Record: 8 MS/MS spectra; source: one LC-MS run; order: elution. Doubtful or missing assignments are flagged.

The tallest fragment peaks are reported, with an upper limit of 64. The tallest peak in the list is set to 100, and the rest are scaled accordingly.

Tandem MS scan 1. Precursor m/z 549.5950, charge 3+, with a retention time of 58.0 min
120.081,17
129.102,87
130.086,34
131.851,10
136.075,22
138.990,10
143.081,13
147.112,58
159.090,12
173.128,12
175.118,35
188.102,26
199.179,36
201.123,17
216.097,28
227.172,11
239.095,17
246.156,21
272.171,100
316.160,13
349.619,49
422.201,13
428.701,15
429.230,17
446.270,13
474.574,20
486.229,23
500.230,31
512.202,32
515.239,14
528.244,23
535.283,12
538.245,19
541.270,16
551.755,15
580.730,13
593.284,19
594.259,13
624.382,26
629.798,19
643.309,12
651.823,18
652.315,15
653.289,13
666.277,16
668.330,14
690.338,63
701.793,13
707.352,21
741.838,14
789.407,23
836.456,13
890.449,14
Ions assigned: 129.102 -> y1-H2O; 130.086 -> y1-NH3; 147.112 -> y1; 188.102 -> a2; 216.097 -> b2; 580.730 -> b10(2+); 593.284 -> y11-H2O(2+); 624.382 -> y6; 643.309 -> y12-NH3(2+); 651.823 -> y12(2+); 836.456 -> y8
Suggested sequence: NTEVTDIPDHAVAVK plus a calcium ion in place of two protons (+37.947 Da), site not determined, fairly confident, 90%

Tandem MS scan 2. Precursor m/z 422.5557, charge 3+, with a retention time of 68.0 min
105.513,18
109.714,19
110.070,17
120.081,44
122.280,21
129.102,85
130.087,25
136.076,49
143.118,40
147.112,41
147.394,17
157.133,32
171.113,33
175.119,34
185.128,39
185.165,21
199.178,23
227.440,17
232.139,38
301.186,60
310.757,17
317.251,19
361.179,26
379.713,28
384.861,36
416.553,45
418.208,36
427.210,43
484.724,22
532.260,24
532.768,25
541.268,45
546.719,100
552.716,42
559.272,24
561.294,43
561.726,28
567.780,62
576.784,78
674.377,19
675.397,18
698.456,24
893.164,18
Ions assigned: 157.133 -> a2; 175.119 -> y1; 185.128 -> b2; 232.139 -> y2; 361.179 -> y9(3+); 384.861 -> y10(3+); 416.553 -> prec-H2O(3+); 418.208 -> y7-H2O(2+); 427.210 -> y7(2+); 484.724 -> y8(2+); 532.260 -> y9-H2O(2+); 541.268 -> y9(2+); 567.780 -> y10-H2O(2+); 576.784 -> y10(2+)
Suggested sequence: IALDKLVQDGR and a calcium ion in place of two protons (+37.947 Da), position not fixed by the fragments, fairly confident, 90%

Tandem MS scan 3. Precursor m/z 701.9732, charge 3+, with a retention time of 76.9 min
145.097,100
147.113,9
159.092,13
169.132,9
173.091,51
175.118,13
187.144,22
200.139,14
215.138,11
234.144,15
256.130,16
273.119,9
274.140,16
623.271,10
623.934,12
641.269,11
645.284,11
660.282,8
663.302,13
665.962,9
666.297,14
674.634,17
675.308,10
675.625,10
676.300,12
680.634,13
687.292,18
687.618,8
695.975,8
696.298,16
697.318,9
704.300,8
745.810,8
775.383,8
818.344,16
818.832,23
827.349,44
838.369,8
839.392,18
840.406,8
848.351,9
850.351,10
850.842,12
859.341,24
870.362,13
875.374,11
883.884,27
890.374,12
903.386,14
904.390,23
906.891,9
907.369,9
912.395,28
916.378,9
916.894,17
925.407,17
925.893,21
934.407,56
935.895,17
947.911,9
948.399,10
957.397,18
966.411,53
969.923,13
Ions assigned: 145.097 -> a2; 147.113 -> y1; 159.092 -> Imm-W; 173.091 -> b2; 187.144 -> TI-CO internal; 215.138 -> TI internal; 234.144 -> y2; 256.130 -> b3-H2O; 274.140 -> b3; 663.302 -> y5; 680.634 -> prec-CH4SO(3+); 695.975 -> prec-H2O(3+); 696.298 -> prec-NH3(3+); 697.318 -> b6; 704.300 -> y11(2+); 827.349 -> y13-CH4SO(2+); 850.351 -> y13-H2O(2+); 850.842 -> y13-NH3(2+); 859.341 -> y13(2+); 870.362 -> b14-NH3(2+); 906.891 -> y14-H2O(2+); 907.369 -> y14-NH3(2+); 934.407 -> y15-CH4SO(2+); 935.895 -> b15(2+); 957.397 -> y15-H2O(2+); 966.411 -> y15(2+)
Suggested sequence: TATIYM(ox)TFENSKEWNSK + a calcium ion in place of two protons (+37.947 Da) (site open), tentative, 40%; alternatively none of these, tentative, 60%

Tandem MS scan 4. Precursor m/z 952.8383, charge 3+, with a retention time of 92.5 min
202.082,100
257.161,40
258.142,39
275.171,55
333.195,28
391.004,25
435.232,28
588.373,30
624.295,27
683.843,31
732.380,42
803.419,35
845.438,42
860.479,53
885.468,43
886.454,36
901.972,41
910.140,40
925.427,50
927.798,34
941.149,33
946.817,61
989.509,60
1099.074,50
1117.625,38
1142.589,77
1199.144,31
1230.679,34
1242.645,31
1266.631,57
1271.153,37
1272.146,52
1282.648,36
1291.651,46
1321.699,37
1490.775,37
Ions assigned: 202.082 -> b2; 257.161 -> y2-H2O; 258.142 -> y2-NH3; 275.171 -> y2; 732.380 -> y6; 860.479 -> y7; 885.468 -> y23(3+); 925.427 -> b9; 946.817 -> prec-NH3(3+); 989.509 -> y8; 1099.074 -> y18(2+); 1117.625 -> y9; 1142.589 -> y19(2+); 1199.144 -> y20(2+); 1230.679 -> y10; 1242.645 -> y21(2+); 1266.631 -> b12; 1271.153 -> y22(2+); 1282.648 -> b23-NH3(2+); 1490.775 -> y12
Suggested sequence: SNLGSLSHELLDVEMLKEKNETIQK at M+1, confident, 99%

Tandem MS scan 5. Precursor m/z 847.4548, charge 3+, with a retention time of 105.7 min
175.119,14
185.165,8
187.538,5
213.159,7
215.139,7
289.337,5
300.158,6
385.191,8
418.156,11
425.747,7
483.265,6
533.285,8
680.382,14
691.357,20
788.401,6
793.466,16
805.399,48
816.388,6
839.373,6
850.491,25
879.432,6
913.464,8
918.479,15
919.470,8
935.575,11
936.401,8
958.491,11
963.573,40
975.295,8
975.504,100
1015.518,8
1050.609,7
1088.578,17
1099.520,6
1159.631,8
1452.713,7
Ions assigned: 175.119 -> y1; 185.165 -> VL-CO internal; 213.159 -> VL internal; 385.191 -> b3; 418.156 -> STND internal; 425.747 -> b8(2+); 533.285 -> y4; 680.382 -> b6; 691.357 -> y6; 793.466 -> b7; 805.399 -> y7; 850.491 -> b8; 918.479 -> y8; 935.575 -> a9; 958.491 -> y9-NH3; 963.573 -> b9; 975.504 -> y9; 1050.609 -> b10; 1088.578 -> y10; 1159.631 -> y11
Suggested sequence: NNRPVVLGISTNDALGLNGTNLMR at M+1, confident, 98%

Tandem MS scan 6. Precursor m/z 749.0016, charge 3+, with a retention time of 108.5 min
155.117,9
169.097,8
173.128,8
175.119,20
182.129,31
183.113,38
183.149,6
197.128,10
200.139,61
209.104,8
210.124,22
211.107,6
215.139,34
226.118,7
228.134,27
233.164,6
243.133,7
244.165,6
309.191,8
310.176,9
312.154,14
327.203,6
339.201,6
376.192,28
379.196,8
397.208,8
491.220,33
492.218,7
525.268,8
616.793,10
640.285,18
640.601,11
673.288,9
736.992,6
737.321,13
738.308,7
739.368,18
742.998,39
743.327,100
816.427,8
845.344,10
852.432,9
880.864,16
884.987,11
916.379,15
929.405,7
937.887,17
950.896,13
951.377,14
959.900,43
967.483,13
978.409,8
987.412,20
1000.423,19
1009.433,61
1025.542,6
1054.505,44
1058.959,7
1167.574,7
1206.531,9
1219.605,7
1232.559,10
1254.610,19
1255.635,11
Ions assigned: 175.119 -> y1; 200.139 -> a2; 210.124 -> b2-H2O; 211.107 -> b2-NH3; 228.134 -> b2; 309.191 -> b3-H2O; 310.176 -> b3-NH3; 327.203 -> b3; 376.192 -> y3; 397.208 -> b4-NH3; 491.220 -> y4; 673.288 -> y18(3+); 742.998 -> prec-H2O(3+); 743.327 -> prec-NH3(3+); 845.344 -> y14(2+); 880.864 -> y15(2+); 916.379 -> y16(2+); 950.896 -> y17-H2O(2+); 951.377 -> y17-NH3(2+); 959.900 -> y17(2+); 1000.423 -> y18-H2O(2+); 1009.433 -> y18(2+); 1058.959 -> y19(2+)
Suggested sequence: QVVSAATAC(cam)IPFLENDDSNR, carrying a calcium ion in place of two protons (+37.947 Da) at an undetermined site, tentative, 40%; alternatively none of these, tentative, 60%

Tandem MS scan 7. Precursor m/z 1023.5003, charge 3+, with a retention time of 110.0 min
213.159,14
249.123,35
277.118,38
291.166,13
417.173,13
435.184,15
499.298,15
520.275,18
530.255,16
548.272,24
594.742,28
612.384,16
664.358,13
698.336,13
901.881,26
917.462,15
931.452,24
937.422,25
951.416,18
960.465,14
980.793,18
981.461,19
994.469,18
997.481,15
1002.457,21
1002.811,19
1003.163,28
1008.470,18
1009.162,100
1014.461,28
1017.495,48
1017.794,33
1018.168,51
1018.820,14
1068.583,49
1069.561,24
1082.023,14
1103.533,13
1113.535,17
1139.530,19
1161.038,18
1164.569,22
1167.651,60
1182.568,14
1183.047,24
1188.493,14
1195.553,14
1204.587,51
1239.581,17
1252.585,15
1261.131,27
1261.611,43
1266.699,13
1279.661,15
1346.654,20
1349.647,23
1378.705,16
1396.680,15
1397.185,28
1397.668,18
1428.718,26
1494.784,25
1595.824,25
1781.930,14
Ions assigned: 249.123 -> a2; 277.118 -> b2; 291.166 -> y3; 417.173 -> b4-H2O; 435.184 -> b4; 520.275 -> a5; 530.255 -> b5-H2O; 548.272 -> b5; 664.358 -> y6; 931.452 -> y27(3+); 1008.470 -> y19-H2O(2+); 1017.495 -> y19(2+); 1068.583 -> y9; 1103.533 -> y21(2+); 1161.038 -> y22(2+); 1167.651 -> y10; 1188.493 -> b11; 1195.553 -> y23-H2O(2+); 1204.587 -> y23(2+); 1252.585 -> y24-NH3(2+); 1261.131 -> y24(2+); 1266.699 -> y11; 1396.680 -> y27(2+); 1397.185 -> y27(2+) M+1; 1494.784 -> y14; 1595.824 -> y15; 1781.930 -> y17
Suggested sequence: FETGLISDATDVSVTGGNVVFTRPIYSGK + a calcium ion in place of two protons (+37.947 Da) (site open), fairly confident, 90%

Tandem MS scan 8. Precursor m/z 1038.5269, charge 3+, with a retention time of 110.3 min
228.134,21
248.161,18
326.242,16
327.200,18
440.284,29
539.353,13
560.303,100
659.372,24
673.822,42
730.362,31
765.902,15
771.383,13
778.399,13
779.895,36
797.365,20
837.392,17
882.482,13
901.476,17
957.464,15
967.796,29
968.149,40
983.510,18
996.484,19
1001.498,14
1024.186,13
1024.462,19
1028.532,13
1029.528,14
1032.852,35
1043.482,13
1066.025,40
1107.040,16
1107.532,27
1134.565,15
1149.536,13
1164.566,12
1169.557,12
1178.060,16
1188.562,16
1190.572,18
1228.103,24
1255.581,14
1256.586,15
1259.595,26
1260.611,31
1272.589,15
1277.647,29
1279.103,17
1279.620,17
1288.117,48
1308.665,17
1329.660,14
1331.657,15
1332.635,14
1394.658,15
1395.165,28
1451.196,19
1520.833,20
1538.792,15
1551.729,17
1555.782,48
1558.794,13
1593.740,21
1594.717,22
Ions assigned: 228.134 -> LN internal; 248.161 -> y2; 326.242 -> b3; 327.200 -> VLN internal; 440.284 -> b4; 539.353 -> b5; 560.303 -> y5; 659.372 -> y6; 673.822 -> b12(2+); 730.362 -> b13(2+); 771.383 -> y7-NH3; 778.399 -> y14(2+); 779.895 -> b14(2+); 957.464 -> b17(2+); 1032.852 -> prec-NH3(3+); 1066.025 -> y19(2+); 1107.040 -> b20(2+); 1107.532 -> b20(2+) M+1; 1134.565 -> y20(2+); 1169.557 -> y21-NH3(2+); 1178.060 -> y21(2+); 1228.103 -> b22(2+); 1259.595 -> y22(2+); 1277.647 -> b23(2+); 1279.103 -> y23-H2O(2+); 1279.620 -> y23-NH3(2+); 1288.117 -> y23(2+); 1394.658 -> y25(2+); 1395.165 -> y25(2+) M+1; 1451.196 -> y26(2+); 1555.782 -> y14; 1558.794 -> b14
Suggested sequence: LVLNVGYSHPVEIVPEEGIEIEVPSQTK and a calcium ion in place of two protons (+37.947 Da), position not fixed by the fragments, fairly confident, 90%

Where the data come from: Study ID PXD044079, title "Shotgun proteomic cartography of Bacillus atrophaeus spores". In terms of species, the sample is from Bacillus atrophaeus ATCC 9372. Experimental condition: strain: ATCC 9372; material: spores; extract: SDS-PAGE single band, trypsin digest. Digestion protease: trypsin. Note that the instrument was Q Exactive HF.